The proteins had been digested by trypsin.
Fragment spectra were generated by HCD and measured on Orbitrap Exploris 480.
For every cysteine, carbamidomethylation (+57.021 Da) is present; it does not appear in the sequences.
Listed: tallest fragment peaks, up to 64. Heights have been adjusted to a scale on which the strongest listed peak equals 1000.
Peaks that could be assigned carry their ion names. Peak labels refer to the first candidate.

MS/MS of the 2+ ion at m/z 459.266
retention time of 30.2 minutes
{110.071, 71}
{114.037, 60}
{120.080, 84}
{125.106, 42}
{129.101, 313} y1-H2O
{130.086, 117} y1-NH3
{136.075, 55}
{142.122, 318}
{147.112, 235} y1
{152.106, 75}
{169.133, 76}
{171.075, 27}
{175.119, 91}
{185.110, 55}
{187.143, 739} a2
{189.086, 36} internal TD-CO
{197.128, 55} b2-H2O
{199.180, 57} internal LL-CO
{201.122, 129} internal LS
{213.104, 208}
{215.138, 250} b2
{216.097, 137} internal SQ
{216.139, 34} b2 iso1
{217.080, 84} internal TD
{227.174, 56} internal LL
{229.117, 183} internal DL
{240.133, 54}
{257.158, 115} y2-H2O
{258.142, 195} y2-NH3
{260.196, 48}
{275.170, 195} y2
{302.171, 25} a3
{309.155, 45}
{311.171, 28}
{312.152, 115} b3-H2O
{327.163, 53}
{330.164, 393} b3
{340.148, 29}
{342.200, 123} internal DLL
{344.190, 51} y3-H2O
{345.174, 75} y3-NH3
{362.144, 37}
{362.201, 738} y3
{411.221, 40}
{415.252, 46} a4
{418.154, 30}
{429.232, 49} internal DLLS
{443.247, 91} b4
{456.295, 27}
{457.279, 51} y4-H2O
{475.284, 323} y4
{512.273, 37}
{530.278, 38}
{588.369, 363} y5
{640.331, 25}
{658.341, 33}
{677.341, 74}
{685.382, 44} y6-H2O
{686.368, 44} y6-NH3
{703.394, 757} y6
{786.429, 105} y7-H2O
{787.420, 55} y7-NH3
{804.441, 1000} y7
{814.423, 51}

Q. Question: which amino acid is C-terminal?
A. K (lysine).

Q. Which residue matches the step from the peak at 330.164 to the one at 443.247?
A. They sit 113.083 apart, and that matches leucine or isoleucine (L/I) (residue mass 113.084).

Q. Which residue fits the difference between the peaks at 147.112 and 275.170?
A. The spacing comes out at 128.058. That corresponds to glutamine (Q), residue mass 128.059.

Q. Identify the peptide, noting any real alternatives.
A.
1. ITDLLSQK (99%)

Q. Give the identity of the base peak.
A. At m/z 804.441: y7, corresponding to the last 7 residues (TDLLSQK), charge 1+.